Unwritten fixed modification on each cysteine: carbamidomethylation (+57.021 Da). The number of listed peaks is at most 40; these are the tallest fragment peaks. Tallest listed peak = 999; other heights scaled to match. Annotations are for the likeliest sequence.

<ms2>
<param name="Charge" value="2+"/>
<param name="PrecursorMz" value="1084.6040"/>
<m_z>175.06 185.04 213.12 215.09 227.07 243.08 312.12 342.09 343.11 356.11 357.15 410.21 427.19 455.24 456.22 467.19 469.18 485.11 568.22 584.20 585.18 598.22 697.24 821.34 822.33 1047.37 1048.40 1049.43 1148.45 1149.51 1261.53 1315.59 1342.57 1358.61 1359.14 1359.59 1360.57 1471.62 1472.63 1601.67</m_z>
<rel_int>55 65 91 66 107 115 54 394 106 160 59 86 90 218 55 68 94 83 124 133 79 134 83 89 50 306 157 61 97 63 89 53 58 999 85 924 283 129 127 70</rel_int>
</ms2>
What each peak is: 175.06 y1 | 821.34 y6 | 1047.37 y8 | 1148.45 y9 | 1261.53 y10 | 1358.61 y11 | 1471.62 y12 | 213.12 b2 | 342.09 b3 | 455.24 b4 | 568.22 b5 | 697.24 b6 | 185.04 a2 | 427.19 a4 | 456.22 b4 13C | 822.33 y6 13C | 1048.40 y8 13C | 1149.51 y9 13C | 1472.63 y12 13C
Matches:
1. IVELLELPITPENYLQQR (99%)
Theoretical neutral mass: 2167.1889 Da
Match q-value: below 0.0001
Source protein: HAD-superfamily hydrolase, subfamily IA, variant 3 (Tery_0680, Q118F7)
Position in protein: 60-77
Taxon: Trichodesmium erythraeum
Measured neutral mass: 2167.193 Da
Order taken from the database: I1-V2, P11-E12, N13-Q17

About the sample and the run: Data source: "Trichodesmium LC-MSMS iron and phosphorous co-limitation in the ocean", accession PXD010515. Sample organism: Trichodesmium erythraeum IMS101. Protein digestion was performed with trypsin. Instrument for these spectra: Orbitrap Fusion. Low-resolution MS/MS; allow 0.5 m/z on fragment masses.